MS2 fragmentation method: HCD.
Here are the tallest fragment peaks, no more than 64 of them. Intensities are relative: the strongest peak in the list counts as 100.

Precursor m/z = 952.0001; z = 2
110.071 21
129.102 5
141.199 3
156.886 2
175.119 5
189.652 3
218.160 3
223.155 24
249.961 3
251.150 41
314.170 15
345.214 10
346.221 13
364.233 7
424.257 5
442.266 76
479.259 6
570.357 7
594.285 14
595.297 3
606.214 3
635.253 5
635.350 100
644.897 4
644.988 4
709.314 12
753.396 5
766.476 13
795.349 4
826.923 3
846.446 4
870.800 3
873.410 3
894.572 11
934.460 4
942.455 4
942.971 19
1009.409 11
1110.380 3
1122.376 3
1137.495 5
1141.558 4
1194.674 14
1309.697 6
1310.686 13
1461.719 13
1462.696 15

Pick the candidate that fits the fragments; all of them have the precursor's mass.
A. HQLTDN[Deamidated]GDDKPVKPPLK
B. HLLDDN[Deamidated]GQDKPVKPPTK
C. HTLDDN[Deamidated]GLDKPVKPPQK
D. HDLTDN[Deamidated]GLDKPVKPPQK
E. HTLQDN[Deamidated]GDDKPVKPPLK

Option: B; peptide: HLLDDN[Deamidated]GQDKPVKPPTK.

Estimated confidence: 99%
Annotated peaks: y3 at 345.214 | y4 at 442.266 | y5 at 570.357 | y7 at 766.476 | y8 at 894.572 | y11 at 1194.674 | y12 at 1309.697 | y15^2 at 826.923 | b2 at 251.150 | b3 at 364.233 | b4 at 479.259 | b5 at 594.285 | b6 at 709.314 | b9 at 1009.409 | b10 at 1137.495 | b13 at 1461.719 | y1-18 at 129.102 | y4-18 at 424.257 | b3-18 at 346.221 | a2 at 223.155 | prec-18^2 at 942.971 | H immonium at 110.071